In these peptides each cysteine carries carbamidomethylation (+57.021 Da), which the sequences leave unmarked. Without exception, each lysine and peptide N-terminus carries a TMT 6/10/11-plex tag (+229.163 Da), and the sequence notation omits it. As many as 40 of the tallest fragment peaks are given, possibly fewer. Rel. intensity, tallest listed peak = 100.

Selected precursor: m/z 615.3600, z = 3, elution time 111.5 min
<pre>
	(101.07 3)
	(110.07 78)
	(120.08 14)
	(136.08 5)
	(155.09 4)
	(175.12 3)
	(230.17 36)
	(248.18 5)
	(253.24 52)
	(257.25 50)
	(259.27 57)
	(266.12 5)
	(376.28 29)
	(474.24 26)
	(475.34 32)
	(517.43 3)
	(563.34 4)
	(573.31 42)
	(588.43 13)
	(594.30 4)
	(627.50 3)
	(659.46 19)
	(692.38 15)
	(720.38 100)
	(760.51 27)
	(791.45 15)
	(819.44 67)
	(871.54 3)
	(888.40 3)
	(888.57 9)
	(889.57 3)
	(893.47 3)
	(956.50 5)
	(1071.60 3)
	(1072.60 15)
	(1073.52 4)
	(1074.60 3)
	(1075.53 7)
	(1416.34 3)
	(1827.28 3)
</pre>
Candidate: EDVFVHQTAIVK
Confidence: 0.99
Modifications: only the fixed ones | Elemental formula: C79[13C]8H140N18[15N]2O23 | Monoisotopic mass: 1843.0609 Da | Matched intensity: 69% | Backbone bonds with an ion: 10 of 11 | Protein: Y-box-binding protein 1 (MGAL_10B092435, A0A8B6CIF3) | Species: Mytilus galloprovincialis | Observed mass: 1843.058 Da
Interpreted peaks:
b4: 720.38
Imm-H: 110.07
b5: 819.44
b3: 573.31
tag ion: 230.17
y2: 475.34
y1: 376.28
y5: 760.51
b2: 474.24
y4: 659.46
a5: 791.45
a4: 692.38
Imm-F: 120.08
y3: 588.43
y6: 888.57
internal HQ: 266.12
b6: 956.50
y6-NH3: 871.54
Imm-Q: 101.07

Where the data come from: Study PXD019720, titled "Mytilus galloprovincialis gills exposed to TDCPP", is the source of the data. The sample was taken from Mytilus galloprovincialis. Experimental condition: run type: fraction series; material: gills; mixed conditions: control, solvent control (acetone) and TDCPP 10 µg/L at 7 and 28 days; extract: high pH reversed-phase peptide fraction; fraction: fraction 6. Protease for the digest: trypsin. Mass spectrometer: LTQ Orbitrap Elite.